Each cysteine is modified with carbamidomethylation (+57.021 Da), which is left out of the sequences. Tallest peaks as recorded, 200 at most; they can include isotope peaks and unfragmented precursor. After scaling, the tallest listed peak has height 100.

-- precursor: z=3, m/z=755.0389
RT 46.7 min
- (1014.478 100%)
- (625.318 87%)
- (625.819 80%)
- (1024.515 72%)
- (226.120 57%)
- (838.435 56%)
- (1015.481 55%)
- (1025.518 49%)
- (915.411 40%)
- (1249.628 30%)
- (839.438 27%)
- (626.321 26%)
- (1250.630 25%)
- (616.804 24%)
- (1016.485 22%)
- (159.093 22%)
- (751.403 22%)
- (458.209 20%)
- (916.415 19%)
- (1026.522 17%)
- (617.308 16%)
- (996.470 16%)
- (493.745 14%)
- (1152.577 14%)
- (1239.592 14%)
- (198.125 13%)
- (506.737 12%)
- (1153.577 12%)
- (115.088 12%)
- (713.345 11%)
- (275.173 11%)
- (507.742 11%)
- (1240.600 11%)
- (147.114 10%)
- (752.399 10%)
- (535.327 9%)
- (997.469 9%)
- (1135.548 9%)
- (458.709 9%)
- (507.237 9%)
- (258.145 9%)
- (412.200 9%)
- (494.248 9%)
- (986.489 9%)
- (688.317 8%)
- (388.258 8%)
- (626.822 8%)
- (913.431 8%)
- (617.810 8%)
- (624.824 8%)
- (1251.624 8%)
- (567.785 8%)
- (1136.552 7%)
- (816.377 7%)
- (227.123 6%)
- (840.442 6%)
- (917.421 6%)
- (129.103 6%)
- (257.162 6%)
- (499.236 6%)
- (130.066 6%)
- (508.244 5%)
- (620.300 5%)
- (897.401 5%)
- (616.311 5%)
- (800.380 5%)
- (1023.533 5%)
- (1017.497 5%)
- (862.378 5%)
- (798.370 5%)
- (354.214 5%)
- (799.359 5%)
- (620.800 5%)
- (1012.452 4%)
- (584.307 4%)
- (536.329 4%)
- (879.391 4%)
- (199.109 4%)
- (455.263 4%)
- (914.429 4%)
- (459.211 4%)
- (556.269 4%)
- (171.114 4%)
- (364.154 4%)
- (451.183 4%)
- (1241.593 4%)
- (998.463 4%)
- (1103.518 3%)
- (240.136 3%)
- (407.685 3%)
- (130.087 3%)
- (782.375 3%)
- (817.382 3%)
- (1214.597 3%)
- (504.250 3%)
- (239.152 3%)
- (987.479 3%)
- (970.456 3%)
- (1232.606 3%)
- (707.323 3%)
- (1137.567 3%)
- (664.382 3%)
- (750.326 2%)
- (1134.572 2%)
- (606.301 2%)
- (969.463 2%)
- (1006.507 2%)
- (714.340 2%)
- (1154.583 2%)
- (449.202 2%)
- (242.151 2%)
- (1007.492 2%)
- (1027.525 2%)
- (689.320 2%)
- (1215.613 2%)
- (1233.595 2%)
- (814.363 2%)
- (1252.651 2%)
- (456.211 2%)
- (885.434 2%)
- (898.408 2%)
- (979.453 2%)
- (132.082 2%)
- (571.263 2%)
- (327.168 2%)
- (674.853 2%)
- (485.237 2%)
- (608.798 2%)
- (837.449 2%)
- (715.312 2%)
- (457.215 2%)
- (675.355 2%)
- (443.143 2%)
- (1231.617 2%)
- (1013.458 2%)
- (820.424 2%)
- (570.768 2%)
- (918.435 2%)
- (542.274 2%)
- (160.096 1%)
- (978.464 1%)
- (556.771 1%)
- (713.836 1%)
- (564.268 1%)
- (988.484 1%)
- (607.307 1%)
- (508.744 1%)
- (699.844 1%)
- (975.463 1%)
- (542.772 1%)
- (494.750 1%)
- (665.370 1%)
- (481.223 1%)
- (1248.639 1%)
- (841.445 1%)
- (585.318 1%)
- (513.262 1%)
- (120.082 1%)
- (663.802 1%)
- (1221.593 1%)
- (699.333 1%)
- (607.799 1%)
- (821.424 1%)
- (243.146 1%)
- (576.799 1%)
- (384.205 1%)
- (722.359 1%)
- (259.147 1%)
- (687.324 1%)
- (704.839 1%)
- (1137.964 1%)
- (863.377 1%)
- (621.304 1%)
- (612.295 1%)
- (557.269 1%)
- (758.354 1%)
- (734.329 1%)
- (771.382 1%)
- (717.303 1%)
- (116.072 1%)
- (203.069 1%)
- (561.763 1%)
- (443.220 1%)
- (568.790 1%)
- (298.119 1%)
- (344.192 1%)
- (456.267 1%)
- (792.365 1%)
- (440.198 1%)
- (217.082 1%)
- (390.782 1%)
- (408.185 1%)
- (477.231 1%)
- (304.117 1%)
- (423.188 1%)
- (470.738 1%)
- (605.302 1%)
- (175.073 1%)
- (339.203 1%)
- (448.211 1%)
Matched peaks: y1 +K 147.114; y2 +Q 275.173; y3 +L 388.258; y4 +F 535.327; y6 +SQ[Deamidated] 751.403; y7 +S 838.435; y8 +W 1024.515; y9 +Q 1152.577; y10 +P 1249.628; y10^2 625.318; y11^2 +V 674.853; b2 +TP 199.109; b3 +Q 327.168; b4 +K 455.263; b5 +E 584.307; b6 +E 713.345; b7 +S 800.380; b8 +D 915.411; b8^2 458.209; b9 +V 1014.478; b10^2 +P 556.269; b11 +Q 1239.592; b11^2 620.300; y1-H2O 129.103; y1-NH3 130.087; y2-H2O 257.162; y2-NH3 258.145; y7-H2O 820.424; y8-H2O 1006.507; y8-NH3 1007.492; y8-NH3^2 504.250; y9-H2O 1134.572; y9-NH3 1135.548; y9-H2O^2 567.785; y10-H2O 1231.617; y10-NH3 1232.606; y10-H2O^2 616.311; y10-NH3^2 616.804; b7-H2O 782.375; b8-H2O 897.401; b8-H2O^2 449.202; b9-H2O 996.470; a2 171.114; a9 986.489; internal-SS 175.073; internal-PQ-CO 198.125; internal-SD 203.069; internal-ES 217.082; internal-PQ 226.120; internal-LQ 242.151; internal-SSQ[Deamidated] 304.117; internal-PQK 354.214; internal-SQ[Deamidated]F 364.154; internal-PQW 412.200; internal-SSQ[Deamidated]F 451.183; internal-PQWS 499.236; internal-PQKEES 699.333; internal-PQWSSQ[Deamidated] 715.312; F immonium 120.082; W immonium 159.093; W immonium isotope 160.096; internal-PQ isotope 227.123; y2-NH3 isotope 259.147; b4 isotope 456.267; b8^2 isotope 458.709; b8^2 2nd isotope 459.211; y4 isotope 536.329; b10^2 isotope 556.771; b10^2 2nd isotope 557.269; y10-NH3^2 isotope 617.308; y10-NH3^2 2nd isotope 617.810; b11^2 isotope 620.800; b11^2 2nd isotope 621.304; y10^2 isotope 625.819; y10^2 2nd isotope 626.321; y10^2 3rd isotope 626.822; y11^2 isotope 675.355; y6 isotope 752.399; y7-H2O isotope 821.424; y7 isotope 839.438; y7 2nd isotope 840.442; y7 3rd isotope 841.445; b8-H2O isotope 898.408; b8 isotope 916.415; b8 2nd isotope 917.421; b9-H2O isotope 997.469; b9 isotope 1015.481; b9 2nd isotope 1016.485; b9 3rd isotope 1017.497; y8 isotope 1025.518; y8 2nd isotope 1026.522; y8 3rd isotope 1027.525; y9-NH3 isotope 1136.552; y9 isotope 1153.577; y9 2nd isotope 1154.583; b11 isotope 1240.600; b11 2nd isotope 1241.593; y10 isotope 1250.630; y10 2nd isotope 1251.624
Proposed peptide: TPQKEESDVPQWSSQ[Deamidated]FLQK - 99%
Modified residues: deamidation on Q15
Precursor mass error: +6.4 ppm
Intensity explained: 82%
Bonds covered: 16 of 18
Observed mass: 2262.095 Da
Residues the ladder does not order: T1-P2, S14-Q15

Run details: The sample comes from Homo sapiens. The proteins underwent trypsin digestion. The method of fragmentation was HCD.